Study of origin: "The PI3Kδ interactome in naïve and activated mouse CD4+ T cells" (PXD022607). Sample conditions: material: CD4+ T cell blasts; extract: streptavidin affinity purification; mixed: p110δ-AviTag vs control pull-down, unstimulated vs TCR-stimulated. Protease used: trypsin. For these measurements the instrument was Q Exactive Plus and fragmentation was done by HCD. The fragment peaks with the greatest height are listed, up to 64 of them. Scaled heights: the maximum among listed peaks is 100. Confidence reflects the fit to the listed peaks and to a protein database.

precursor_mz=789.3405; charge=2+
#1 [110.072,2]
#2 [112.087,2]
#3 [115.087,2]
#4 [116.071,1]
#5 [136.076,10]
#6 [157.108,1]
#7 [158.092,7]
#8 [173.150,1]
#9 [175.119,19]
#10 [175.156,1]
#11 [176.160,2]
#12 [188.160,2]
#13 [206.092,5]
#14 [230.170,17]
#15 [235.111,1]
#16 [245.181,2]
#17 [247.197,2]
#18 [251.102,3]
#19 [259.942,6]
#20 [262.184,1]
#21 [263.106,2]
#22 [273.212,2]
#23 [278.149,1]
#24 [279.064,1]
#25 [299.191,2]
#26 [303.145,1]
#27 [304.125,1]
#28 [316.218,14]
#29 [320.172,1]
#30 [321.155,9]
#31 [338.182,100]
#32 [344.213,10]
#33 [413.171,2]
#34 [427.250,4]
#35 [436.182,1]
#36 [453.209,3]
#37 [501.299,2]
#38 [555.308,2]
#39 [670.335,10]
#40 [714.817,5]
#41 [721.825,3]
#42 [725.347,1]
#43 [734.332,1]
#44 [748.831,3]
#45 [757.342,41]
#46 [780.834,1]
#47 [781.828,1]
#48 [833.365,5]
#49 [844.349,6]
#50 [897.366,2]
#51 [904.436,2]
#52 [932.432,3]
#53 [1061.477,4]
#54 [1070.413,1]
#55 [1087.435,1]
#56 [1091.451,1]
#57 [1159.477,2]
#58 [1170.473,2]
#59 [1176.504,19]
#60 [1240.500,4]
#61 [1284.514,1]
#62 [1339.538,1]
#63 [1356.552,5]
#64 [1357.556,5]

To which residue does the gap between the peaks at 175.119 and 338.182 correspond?
The gap equals 163.063 and corresponds to tyrosine (Y), which has a residue mass of 163.063.

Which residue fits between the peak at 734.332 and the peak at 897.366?
The two peaks differ by 163.034; this matches methionine (M) with dioxidation, residue mass 163.030.

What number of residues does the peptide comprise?
It contains 10 residues.

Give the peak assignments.
112.087 immonium R-NH3; 136.076 immonium Y; 157.108 y1-H2O; 158.092 y1-NH3; 175.119 y1; 230.170 whole tag; 235.111 M(diox)V-CO internal; 263.106 M(diox)V internal; 279.064 DM(diox) internal; 316.218 a1; 320.172 y2-H2O; 321.155 y2-NH3; 338.182 y2; 344.213 b1; 427.250 b2-CH4SO; 436.182 y3-NH3; 453.209 y3; 555.308 b3-CH4SO; 670.335 b4-CH4SO; 734.332 b4; 757.342 parent-CH4SO^2+; 780.834 parent-NH3^2+; 833.365 b5-CH4SO; 844.349 y6; 897.366 b5; 932.432 b6-CH4SO; 1061.477 b7-CH4SO; 1070.413 y8-NH3; 1087.435 y8; 1170.473 y9-CH4SO; 1176.504 b8-CH4SO; 1240.500 b8

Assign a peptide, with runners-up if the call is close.
(tmt)-NM(ox)QDM(diox)VEDYR
Estimated confidence: very likely

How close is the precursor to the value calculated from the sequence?
With a calculated m/z of 789.3423, the error comes to -2.3 ppm.

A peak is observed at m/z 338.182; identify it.
For m/z 338.182, the assignment is y2: the last 2 residues (YR), charge 1+.

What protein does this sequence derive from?
Keratin, type II cytoskeletal 1 (KRT1, P04264, Homo sapiens), residues 258 to 267.

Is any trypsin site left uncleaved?
Count: 0.